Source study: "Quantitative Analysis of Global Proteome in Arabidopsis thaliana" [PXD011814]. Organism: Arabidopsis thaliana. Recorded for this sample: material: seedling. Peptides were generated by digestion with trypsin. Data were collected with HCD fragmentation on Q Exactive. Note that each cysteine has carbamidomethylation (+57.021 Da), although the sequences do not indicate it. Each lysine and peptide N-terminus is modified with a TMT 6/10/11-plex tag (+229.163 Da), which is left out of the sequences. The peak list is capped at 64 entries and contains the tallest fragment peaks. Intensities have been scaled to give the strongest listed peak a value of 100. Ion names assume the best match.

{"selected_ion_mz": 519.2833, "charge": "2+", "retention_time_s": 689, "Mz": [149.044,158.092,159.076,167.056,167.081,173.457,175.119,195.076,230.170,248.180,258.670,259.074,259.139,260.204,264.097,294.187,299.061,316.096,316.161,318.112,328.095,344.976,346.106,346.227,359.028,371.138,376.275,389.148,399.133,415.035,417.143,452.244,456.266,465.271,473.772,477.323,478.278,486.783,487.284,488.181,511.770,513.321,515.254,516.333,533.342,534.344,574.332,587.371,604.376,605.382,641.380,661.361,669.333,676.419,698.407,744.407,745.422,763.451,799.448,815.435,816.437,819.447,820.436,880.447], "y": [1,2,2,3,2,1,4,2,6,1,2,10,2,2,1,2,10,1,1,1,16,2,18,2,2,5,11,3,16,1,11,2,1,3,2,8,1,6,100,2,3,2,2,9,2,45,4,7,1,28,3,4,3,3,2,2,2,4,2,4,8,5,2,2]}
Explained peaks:
487.284	precursor-CH4SO(2+)
230.170	whole tag
175.119	y1
661.361	y6
574.332	y5
641.380	b4-CH4SO
513.321	b3-CH4SO
799.448	b6-CH4SO
698.407	b5-CH4SO
158.092	y1-NH3
259.139	y2-NH3
316.161	y3-NH3
Candidate peptides:
1. M(+15.99)SLQGTR (90%)
PTMs: oxidation on M1 | Calculated monoisotopic mass: 1036.5538 Da | Precursor mass error: -1.7 ppm | Intensity explained: 31% | Bonds covered: 3 of 6 | Precursor neutral mass: 1036.552 Da